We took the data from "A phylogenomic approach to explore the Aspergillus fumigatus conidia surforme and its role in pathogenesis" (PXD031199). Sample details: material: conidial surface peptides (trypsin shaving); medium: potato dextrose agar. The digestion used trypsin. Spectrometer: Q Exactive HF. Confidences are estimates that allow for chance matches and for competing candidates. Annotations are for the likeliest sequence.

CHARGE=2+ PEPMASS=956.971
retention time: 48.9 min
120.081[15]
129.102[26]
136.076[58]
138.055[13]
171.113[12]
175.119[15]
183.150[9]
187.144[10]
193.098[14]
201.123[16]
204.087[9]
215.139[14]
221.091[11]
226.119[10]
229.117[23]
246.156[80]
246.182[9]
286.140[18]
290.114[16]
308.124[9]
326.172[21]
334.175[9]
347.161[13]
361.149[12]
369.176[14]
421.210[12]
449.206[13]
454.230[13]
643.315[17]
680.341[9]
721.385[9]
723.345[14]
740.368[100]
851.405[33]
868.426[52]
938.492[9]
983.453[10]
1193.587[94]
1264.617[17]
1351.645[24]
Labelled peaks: 175.119 y1 | 246.156 y2 | 643.315 y6 | 740.368 y7 | 868.426 y8 | 983.453 y9 | 1193.587 y11 | 1264.617 y12 | 1351.645 y13 | 229.117 b2 | 723.345 y7-17 | 851.405 y8-17 | 201.123 a2 | 171.113 int IG | 193.098 int GY-28 | 221.091 int GY | 226.119 int QP | 286.140 int DIG | 290.114 int GYS-18 | 308.124 int GYS | 326.172 int PLD | 334.175 int IGY | 421.210 int IGYS | 454.230 int PLDQ | 136.076 imm Y
Hits:
  LDIGYSAPLDQPPNADAR - very high, 99%
PTMs: none | Calculated mass: 1911.9327 Da | Intensity explained: 79% | Bonds covered: 10 of 17